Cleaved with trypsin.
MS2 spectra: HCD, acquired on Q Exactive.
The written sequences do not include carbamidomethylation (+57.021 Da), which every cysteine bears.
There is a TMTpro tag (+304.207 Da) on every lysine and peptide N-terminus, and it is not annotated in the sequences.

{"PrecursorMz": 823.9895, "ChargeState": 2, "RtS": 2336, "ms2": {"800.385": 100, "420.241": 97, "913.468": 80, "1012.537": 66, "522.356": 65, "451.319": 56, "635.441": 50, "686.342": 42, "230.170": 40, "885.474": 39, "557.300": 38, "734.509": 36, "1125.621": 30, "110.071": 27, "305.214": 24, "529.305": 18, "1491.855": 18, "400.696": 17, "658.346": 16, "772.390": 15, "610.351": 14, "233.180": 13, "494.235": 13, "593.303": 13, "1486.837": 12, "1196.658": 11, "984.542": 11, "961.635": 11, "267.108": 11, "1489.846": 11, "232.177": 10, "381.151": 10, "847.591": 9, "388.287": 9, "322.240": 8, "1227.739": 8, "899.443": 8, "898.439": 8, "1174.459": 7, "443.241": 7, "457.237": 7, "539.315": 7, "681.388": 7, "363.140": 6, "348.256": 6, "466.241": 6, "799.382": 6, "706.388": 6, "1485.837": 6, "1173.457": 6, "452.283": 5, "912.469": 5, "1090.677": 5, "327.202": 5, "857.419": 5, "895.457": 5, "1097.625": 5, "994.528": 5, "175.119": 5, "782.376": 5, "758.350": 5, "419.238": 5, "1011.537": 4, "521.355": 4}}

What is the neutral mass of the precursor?
1645.964 Da, obtained as 2 × (m/z − 1.00728).

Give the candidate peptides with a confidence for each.
- DHENIVIAK - 0.99

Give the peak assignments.
451.319 is y1+, 522.356 is y2+, 635.441 is y3+, 734.509 is y4+, 847.591 is y5+, 961.635 is y6+, 1090.677 is y7+, 1227.739 is y8+, 420.241 is b1+, 557.300 is b2+, 686.342 is b3+, 800.385 is b4+, 400.696 is b4++, 913.468 is b5+, 457.237 is b5++, 1012.537 is b6+, 1125.621 is b7+, 1196.658 is b8+, 782.376 is b4-H2O+, 895.457 is b5-H2O+, 994.528 is b6-H2O+, 529.305 is a2+, 658.346 is a3+, 772.390 is a4+, 885.474 is a5+, 984.542 is a6+, 1097.625 is a7+, 267.108 is int. HE, 327.202 is int. NIV, 363.140 is int. HEN-H2O, 381.151 is int. HEN, 494.235 is int. HENI, 110.071 is immonium H, 305.214 is cleaved tag